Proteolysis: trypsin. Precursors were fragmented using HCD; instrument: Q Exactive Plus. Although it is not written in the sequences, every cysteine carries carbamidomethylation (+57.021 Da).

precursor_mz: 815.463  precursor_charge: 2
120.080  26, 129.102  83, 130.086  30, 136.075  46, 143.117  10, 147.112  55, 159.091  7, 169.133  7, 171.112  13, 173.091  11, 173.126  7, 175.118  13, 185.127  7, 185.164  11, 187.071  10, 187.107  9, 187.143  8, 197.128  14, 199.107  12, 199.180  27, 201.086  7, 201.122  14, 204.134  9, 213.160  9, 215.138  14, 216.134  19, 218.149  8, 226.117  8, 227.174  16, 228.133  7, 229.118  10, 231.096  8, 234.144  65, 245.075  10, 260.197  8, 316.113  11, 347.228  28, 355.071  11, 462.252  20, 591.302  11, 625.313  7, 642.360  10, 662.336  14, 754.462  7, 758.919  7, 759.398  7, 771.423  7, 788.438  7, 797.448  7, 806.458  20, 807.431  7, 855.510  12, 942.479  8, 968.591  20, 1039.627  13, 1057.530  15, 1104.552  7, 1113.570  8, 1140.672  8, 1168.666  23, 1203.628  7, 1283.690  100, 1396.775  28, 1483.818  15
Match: ILSARVNTLAEDLSK (high, 99%)
Elemental formula: C70H124N20O24; Matched intensity: 70%; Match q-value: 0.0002
Fragment annotation:
y1: 147.112
y2: 234.144
y3: 347.228
y4: 462.252
y5: 591.302
y6: 662.336
y14 2+: 758.919
b2: 227.174
b7: 754.462
b8: 855.510
b9: 968.591
b10: 1039.627
b11: 1168.666
b12: 1283.690
b12 2+: 642.360
b13: 1396.775
b14: 1483.818
y1-H2O: 129.102
y1-NH3: 130.086
y2-H2O: 216.134
a2: 199.180
a11: 1140.672
precursor-H2O 2+: 806.458
int. AE-CO: 173.091
int. LS-CO: 173.126
int. LA: 185.127
int. TL-CO: 187.143
int. TL-H2O: 197.128
int. AE: 201.086
int. LS: 201.122
int. TL: 215.138
int. DL: 229.118
int. ED: 245.075
int. AED: 316.113